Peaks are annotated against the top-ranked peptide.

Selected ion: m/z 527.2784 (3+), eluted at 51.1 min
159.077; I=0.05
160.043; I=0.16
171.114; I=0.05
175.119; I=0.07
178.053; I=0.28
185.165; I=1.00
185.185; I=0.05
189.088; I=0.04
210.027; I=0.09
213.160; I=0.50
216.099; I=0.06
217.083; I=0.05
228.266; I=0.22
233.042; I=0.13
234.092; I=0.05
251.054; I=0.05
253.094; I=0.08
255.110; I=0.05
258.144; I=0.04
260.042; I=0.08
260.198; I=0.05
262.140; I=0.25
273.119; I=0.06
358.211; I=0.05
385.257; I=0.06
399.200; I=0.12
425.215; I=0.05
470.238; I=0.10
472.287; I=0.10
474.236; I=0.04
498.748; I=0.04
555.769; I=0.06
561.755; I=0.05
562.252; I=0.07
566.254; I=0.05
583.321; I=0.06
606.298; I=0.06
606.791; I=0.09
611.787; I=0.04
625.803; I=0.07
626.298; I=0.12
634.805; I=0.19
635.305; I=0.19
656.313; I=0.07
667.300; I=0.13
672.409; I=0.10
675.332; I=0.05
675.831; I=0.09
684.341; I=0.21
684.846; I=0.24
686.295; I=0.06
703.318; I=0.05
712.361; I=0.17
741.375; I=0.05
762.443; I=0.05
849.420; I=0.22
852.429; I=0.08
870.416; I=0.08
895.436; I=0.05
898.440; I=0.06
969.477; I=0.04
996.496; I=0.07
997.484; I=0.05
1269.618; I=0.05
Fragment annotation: 159.077 is int(GT), 185.165 is a2, 213.160 is b2, 216.099 is int(TN), 253.094 is int(HD), 255.110 is int(GTN-H2O), 258.144 is int(VGT), 262.140 is y2, 273.119 is int(GTN), 399.200 is y3, 425.215 is y7^2, 470.238 is y4, 498.748 is y8^2, 555.769 is y9^2, 583.321 is y5, 606.298 is y10^2, 625.803 is y11-H2O^2, 626.298 is y11-NH3^2, 634.805 is y11^2, 635.305 is y11^2 isotope, 675.332 is y12-H2O^2, 675.831 is y12-NH3^2, 684.341 is y12^2, 684.846 is y12^2 isotope, 712.361 is y6, 849.420 is y7, 996.496 is y8
Peptide: VLVGTNFHEIAHDK (99%)
Elemental formula: C71H110N20O21
Theoretical neutral mass: 1578.8154 Da
Share of listed intensity explained: 60%
Bond coverage: 11 of 13
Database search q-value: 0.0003
Measured neutral mass: 1578.813 Da
Order not fixed by the main ion series: V1-L2, D13-K14

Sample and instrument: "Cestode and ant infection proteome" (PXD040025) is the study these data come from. The material is from Temnothorax nylanderi. The digest was prepared with trypsin. Mass spectrometer Q Exactive HF, fragmentation HCD.